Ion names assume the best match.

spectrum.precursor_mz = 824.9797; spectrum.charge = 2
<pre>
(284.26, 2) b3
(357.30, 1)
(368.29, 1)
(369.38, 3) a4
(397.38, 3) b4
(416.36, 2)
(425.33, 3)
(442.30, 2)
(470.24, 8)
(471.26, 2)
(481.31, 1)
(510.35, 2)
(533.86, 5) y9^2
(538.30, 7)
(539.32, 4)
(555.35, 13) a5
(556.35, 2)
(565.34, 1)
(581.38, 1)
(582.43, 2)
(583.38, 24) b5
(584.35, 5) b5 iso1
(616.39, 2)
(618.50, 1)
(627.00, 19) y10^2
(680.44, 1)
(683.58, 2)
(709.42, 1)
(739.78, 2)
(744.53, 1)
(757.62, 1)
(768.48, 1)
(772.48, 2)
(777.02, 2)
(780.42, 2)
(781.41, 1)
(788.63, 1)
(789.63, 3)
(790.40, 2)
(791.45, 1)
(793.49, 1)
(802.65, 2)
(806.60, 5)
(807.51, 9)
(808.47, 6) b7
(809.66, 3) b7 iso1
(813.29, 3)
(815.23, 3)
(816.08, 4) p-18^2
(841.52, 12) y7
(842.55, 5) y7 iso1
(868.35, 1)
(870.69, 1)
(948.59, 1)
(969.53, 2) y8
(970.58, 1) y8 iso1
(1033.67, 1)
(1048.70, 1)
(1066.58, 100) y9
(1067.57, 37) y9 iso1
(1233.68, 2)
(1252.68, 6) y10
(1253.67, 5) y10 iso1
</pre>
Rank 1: LGLLWPQPQSIIQR
Assignment confidence: confident
Modified residues: none | Monoisotopic mass: 1647.9461 Da | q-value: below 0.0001 | Organism: Magallana gigas

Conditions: The specimen is from Magallana gigas. Sample details: material: gill mitochondria; extract: phosphoprotein-enriched mitochondrial proteins. The digestion used trypsin. Precursors were fragmented using CID. Fragment m/z values are accurate only to about 0.5.